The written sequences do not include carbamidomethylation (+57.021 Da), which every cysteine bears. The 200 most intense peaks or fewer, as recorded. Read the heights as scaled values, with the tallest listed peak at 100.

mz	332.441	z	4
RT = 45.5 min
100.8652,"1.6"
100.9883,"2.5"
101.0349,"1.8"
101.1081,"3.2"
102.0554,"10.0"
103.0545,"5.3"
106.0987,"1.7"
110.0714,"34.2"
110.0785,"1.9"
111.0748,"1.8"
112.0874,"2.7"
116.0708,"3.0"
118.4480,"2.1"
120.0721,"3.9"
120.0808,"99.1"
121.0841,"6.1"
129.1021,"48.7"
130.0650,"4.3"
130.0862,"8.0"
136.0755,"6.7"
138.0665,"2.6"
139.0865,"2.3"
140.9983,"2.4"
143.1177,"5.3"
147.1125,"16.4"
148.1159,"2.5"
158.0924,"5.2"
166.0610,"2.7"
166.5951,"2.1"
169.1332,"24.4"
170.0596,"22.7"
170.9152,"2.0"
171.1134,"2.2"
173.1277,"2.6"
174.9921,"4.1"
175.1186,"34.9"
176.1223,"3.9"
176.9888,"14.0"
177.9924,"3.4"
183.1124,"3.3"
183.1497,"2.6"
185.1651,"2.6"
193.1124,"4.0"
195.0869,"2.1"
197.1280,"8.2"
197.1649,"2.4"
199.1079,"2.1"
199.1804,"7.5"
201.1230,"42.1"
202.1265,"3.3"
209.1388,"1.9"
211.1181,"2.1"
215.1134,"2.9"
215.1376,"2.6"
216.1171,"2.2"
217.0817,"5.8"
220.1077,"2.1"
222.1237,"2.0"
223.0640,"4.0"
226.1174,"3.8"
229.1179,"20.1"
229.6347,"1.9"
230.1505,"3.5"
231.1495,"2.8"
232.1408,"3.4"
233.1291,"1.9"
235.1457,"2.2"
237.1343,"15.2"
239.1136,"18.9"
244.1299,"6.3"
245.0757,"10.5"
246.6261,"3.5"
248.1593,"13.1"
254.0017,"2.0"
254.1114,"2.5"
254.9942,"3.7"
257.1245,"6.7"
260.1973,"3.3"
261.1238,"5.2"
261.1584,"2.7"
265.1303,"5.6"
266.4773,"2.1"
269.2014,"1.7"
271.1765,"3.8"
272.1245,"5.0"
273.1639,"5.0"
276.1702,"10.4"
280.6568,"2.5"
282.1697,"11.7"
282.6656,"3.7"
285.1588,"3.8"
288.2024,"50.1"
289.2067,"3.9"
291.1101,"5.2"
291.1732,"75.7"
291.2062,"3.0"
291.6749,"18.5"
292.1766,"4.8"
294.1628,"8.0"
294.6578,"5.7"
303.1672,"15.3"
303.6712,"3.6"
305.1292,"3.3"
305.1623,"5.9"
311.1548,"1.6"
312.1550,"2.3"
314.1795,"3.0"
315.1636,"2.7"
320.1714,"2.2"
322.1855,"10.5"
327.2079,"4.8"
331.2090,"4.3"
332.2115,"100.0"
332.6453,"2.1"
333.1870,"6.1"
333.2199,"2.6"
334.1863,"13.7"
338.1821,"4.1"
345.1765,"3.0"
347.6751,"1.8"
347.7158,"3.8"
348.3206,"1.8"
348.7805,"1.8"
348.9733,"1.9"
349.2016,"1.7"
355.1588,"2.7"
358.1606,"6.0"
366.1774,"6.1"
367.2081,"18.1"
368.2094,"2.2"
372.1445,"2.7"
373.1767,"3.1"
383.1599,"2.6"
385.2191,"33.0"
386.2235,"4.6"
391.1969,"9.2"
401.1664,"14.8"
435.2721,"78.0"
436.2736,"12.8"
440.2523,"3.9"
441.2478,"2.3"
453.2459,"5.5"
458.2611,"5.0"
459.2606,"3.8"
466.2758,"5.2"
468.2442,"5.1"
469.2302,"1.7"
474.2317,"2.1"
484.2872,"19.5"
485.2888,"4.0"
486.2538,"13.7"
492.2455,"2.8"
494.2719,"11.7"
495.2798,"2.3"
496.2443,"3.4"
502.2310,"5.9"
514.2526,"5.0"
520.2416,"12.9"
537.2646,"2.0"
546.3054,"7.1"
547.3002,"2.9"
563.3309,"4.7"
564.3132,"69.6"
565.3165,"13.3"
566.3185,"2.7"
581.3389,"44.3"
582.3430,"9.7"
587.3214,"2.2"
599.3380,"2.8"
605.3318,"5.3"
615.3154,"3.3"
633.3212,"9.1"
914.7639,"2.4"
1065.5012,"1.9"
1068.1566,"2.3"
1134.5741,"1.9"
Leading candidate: FKDEIIPVHTK
Est. probability: 99%
Calculated monoisotopic mass: 1325.7343 Da | Explained intensity: 50% | Protein: acetyl-CoA C-acyltransferase (AXG93_4085s1170, A0A176WKD8) | Residues: 298-308 | Species: Marchantia polymorpha
Marked peaks: 147.1125 y1 | 248.1593 y2 | 385.2191 y3 | 193.1124 y3++ | 484.2872 y4 | 581.3389 y5 | 291.1732 y5++ | 347.7158 y6++ | 276.1702 b2 | 391.1969 b3 | 520.2416 b4 | 633.3212 b5 | 129.1021 y1-H2O | 130.0862 y1-NH3 | 230.1505 y2-H2O | 116.0708 y2-NH3++ | 367.2081 y3-H2O | 466.2758 y4-H2O | 563.3309 y5-H2O | 564.3132 y5-NH3 | 282.1697 y5-H2O++ | 502.2310 b4-H2O | 615.3154 b5-H2O | 492.2455 a4 | 605.3318 a5 | 169.1332 internal PV-CO | 197.1280 internal PV | 209.1388 internal VH-CO | 211.1181 internal HT-CO | 217.0817 internal DE-CO | 237.1343 internal VH | 239.1136 internal HT | 244.1299 internal KD | 245.0757 internal DE | 320.1714 internal VHT-H2O | 334.1863 internal PVH | 338.1821 internal VHT | 358.1606 internal DEI | 486.2538 internal KDEI | 101.1081 immonium K | 102.0554 immonium E | 110.0714 immonium H | 120.0808 immonium F | 111.0748 immonium H M+1 | 121.0841 immonium F M+1 | 148.1159 y1 M+1 | 291.6749 y5++ M+1 | 292.1766 y5++ M+2 | 368.2094 y3-H2O M+1 | 386.2235 y3 M+1 | 485.2888 y4 M+1 | 565.3165 y5-NH3 M+1 | 566.3185 y5-NH3 M+2 | 582.3430 y5 M+1

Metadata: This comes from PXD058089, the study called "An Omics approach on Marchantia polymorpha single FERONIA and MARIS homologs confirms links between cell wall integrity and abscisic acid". The sample was sourced from Marchantia polymorpha. Proteolysis: trypsin. Spectra were recorded on Q Exactive Plus using HCD fragmentation.